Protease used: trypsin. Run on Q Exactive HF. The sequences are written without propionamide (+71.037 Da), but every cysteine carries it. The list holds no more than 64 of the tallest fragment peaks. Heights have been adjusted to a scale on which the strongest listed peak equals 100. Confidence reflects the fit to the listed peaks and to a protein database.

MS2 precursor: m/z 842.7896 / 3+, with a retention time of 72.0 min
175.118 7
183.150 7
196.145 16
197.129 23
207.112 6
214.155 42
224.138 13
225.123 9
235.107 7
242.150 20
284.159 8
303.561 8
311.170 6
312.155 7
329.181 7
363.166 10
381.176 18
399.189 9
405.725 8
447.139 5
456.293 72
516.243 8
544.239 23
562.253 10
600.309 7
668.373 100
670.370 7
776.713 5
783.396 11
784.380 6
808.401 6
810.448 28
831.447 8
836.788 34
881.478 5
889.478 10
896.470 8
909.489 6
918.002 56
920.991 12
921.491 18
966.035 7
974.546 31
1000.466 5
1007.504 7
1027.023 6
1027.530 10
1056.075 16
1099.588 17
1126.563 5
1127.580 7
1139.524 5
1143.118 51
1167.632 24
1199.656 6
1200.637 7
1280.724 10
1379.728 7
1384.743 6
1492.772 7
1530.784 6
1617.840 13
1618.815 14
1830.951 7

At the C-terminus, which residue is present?
Residue: arginine (R).

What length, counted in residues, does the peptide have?
Peptide length = 23 residues.

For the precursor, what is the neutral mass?
That works out to 2525.347 Da: (m/z − 1.00728) × 3.

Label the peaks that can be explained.
y(1) +R (175.118); y(4) +API (456.293); y(6) +PD (668.373); y(7) +D (783.396); y(8) +L (896.470); y(10) +TE (1126.563); y(16)^2 (889.478); y(17)^2 +G (918.002); y(18)^2 +I (974.546); y(19)^2 +Y (1056.075); y(20)^2 +S (1099.588); y(21)^2 +S (1143.118); y(22)^2 +L (1199.656); b(2) +QL (242.150); b(3) +S (329.181); y(9)-H2O (1007.504); y(17)-NH3^2 (909.489); y(18)-NH3^2 (966.035); b(2)-H2O (224.138); b(2)-NH3 (225.123); b(3)-H2O (311.170); b(3)-NH3 (312.155); b(4)-NH3 (399.189); b(5)-NH3 (562.253); b(17)-H2O^2 (920.991); b(17)-NH3^2 (921.491); b(19)-H2O^2 (1027.023); b(19)-NH3^2 (1027.530); b(22)-H2O^2 (1167.632); a(2) (214.155); p-H2O^3 (836.788); internal PDAP (381.176)

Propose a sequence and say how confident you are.
  QLSSYIGSVRPLVTELDPDAPIR (secure)

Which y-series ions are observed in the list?
y1, y4, y6, y7, y8, y10, y16, y17, y18, y19, y20, y21 and y22.

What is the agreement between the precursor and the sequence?
The calculated m/z comes out at 842.7903, for an error of -0.8 ppm.